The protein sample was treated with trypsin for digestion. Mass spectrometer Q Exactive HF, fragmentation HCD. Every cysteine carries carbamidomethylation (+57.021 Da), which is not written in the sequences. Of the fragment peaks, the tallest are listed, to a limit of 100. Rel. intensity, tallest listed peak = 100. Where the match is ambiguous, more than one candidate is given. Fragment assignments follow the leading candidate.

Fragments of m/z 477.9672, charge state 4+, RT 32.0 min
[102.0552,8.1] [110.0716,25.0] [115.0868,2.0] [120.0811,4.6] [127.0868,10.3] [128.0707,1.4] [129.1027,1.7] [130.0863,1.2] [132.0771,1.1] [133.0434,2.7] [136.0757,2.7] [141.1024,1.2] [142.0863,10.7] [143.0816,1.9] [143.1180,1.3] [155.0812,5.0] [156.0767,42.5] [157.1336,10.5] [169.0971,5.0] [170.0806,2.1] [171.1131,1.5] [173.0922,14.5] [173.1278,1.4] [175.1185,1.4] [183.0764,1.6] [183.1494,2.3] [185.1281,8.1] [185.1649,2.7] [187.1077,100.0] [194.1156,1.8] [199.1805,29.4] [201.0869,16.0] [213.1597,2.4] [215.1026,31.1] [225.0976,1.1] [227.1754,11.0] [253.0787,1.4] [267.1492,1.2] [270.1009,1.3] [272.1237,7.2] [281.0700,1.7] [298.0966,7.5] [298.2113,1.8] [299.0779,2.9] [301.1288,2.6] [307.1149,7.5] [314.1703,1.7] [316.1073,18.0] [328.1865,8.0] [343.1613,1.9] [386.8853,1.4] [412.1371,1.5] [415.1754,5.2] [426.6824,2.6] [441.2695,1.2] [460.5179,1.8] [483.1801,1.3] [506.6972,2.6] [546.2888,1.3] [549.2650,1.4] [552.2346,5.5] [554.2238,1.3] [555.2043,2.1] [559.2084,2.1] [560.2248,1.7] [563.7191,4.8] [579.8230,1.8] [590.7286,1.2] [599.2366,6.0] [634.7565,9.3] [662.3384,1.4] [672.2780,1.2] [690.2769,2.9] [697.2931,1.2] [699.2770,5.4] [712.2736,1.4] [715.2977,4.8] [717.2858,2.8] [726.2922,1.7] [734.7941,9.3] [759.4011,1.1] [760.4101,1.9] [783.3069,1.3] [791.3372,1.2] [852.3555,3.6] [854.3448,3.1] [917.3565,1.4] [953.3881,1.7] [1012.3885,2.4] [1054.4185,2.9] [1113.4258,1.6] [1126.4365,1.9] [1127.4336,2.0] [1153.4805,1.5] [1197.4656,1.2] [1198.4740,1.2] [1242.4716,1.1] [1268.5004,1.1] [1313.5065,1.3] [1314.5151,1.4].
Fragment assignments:
156.0767 → y1 +H
316.1073 → y2 +C
415.1754 → y3 +V
552.2346 → y4 +H
715.2977 → y5 +Y
852.3555 → y6 +H
426.6824 → y6 2+
1012.3885 → y7 +C
506.6972 → y7 2+
1126.4365 → y8 +N
563.7191 → y8 2+
1197.4656 → y9 +A
599.2366 → y9 2+
1268.5004 → y10 +A
634.7565 → y10 2+
699.2770 → y11 2+ +E
734.7941 → y12 2+ +A
791.3372 → y13 2+ +L
215.1026 → b2 +DV
328.1865 → b3 +L
441.2695 → b4 +L
298.0966 → y2-H2O
555.2043 → y8-NH3 2+
590.7286 → y9-NH3 2+
690.2769 → y11-H2O 2+
187.1077 → a2
115.0868 → internal AA-CO
143.0816 → internal AA
157.1336 → internal LA-CO
173.0922 → internal AE-CO
183.0764 → internal AE-H2O
185.1281 → internal LA
185.1649 → internal VL-CO
199.1805 → internal LL-CO
201.0869 → internal AE
213.1597 → internal VL
227.1754 → internal LL
272.1237 → internal AEA
298.2113 → internal LLA
301.1288 → internal HY
314.1703 → internal LAE
343.1613 → internal AEAA
412.1371 → internal NCH
483.1801 → internal ANCH
560.2248 → internal YHVC
102.0552 → imm(E)
110.0716 → imm(H)
133.0434 → imm(C(cam))
136.0757 → imm(Y)
1127.4336 → y8 13C
1198.4740 → y9 13C
Peptide: DVLLAEAANCHYHVCH
Confidence in the match: very strong, 99%
Mods: only the fixed ones; Formula: C81H121N25O25S2; Theoretical neutral mass: 1907.8407 Da; Error: -0.5 ppm; Matched intensity: 80%; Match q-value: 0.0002; Observed mass: 1907.840 Da; Specificity: one end was not made by the enzyme